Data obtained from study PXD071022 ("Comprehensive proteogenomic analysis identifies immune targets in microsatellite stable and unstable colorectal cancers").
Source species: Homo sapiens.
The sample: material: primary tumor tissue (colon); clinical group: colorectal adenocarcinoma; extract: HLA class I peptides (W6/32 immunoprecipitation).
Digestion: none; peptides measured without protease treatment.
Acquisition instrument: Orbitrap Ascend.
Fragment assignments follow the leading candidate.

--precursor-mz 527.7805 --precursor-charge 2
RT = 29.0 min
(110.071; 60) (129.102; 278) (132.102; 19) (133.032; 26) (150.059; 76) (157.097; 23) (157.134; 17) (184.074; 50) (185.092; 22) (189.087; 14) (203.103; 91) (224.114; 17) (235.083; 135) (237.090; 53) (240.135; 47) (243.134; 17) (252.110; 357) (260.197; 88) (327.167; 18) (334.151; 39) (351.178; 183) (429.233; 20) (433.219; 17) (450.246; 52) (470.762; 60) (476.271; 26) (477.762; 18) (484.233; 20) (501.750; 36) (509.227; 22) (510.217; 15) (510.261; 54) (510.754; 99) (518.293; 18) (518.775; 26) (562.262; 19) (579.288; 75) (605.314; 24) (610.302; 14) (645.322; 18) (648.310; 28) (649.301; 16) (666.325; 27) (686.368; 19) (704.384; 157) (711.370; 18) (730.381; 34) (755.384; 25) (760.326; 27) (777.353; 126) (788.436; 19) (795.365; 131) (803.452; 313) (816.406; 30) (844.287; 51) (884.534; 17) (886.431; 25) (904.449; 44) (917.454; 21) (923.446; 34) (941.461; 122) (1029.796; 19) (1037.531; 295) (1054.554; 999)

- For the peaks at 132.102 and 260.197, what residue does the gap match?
  With a residue mass of 128.095, lysine (K) matches the gap of 128.095.

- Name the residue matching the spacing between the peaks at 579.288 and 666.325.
  The residue mass of serine (S) is 87.032, which matches the gap of 87.037.

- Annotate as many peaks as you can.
  y1: 132.102
y2: 260.197
y4: 476.271
y5: 605.314
y6: 704.384
y7: 803.452
y8++: 470.762
b2: 252.110
b3: 351.178
b4: 450.246
b5: 579.288
b6: 666.325
b7: 795.365
y6-H2O: 686.368
b2-NH3: 235.083
b3-NH3: 334.151
b4-NH3: 433.219
b5-NH3: 562.262
b6-H2O: 648.310
b6-NH3: 649.301
b7-H2O: 777.353
a2: 224.114
p-H2O++: 518.775
p: 1054.554
H immonium: 110.071

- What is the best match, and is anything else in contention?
  NHVVESEKL
Certainty: 0.99

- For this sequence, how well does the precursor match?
  That is an error of +0.9 ppm, since the calculated m/z is 527.7800.

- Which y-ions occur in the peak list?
  y1, y2, y4, y5, y6, y7 and y8.

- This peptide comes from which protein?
  Tetratricopeptide repeat protein 39B (TTC39B, Q5VTQ0), residues 609 to 617.

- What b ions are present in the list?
  b2, b3, b4, b5, b6 and b7.